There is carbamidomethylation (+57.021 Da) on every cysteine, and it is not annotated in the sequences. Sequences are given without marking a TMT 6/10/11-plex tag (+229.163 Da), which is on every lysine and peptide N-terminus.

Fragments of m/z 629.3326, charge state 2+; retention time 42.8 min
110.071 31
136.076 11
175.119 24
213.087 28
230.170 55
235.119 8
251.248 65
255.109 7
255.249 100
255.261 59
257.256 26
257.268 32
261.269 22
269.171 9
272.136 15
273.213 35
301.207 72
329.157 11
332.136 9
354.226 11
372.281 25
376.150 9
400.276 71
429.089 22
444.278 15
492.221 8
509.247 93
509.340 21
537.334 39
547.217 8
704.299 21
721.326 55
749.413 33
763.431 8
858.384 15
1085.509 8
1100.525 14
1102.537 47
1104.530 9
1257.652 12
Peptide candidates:
1. AVHPDYGNR	0.99
Mods: only the fixed ones | Mass error: +3.3 ppm | Taxon: Cyprinodon variegatus | Observed mass: 1256.651 Da | Order not shown by the fragments: P4-D5, Y6-N8
Explained peaks:
110.071 31 H immonium
136.076 11 Y immonium
175.119 24 y1
213.087 28 int. PD
230.170 55 cleaved tag
235.119 8 int. HP
251.248 65 ?
255.109 7 ?
255.249 100 ?
255.261 59 ?
257.256 26 ?
257.268 32 ?
261.269 22 ?
269.171 9 ?
272.136 15 y2-NH3
273.213 35 a1
301.207 72 b1
329.157 11 y3-NH3
332.136 9 ?
354.226 11 ?
372.281 25 a2
376.150 9 int. PDY
400.276 71 b2
429.089 22 ?
444.278 15 ?
492.221 8 y4-NH3
509.247 93 y4
509.340 21 a3
537.334 39 b3
547.217 8 int. PDYGN
704.299 21 y6-NH3
721.326 55 y6
749.413 33 b5
763.431 8 ?
858.384 15 y7
1085.509 8 ?
1100.525 14 ?
1102.537 47 ?
1104.530 9 ?
1257.652 12 precursor

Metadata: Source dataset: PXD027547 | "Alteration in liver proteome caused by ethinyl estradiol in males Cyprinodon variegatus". Taxon: Cyprinodon variegatus. Experimental condition: run type: fraction series; material: liver; sex: male; TMT mix: 5 ethinyl estradiol 100 ng/L pools and 5 solvent control (DMSO) pools; time: 7 days exposure. Digestion enzyme: trypsin. Recorded on LTQ Orbitrap Elite.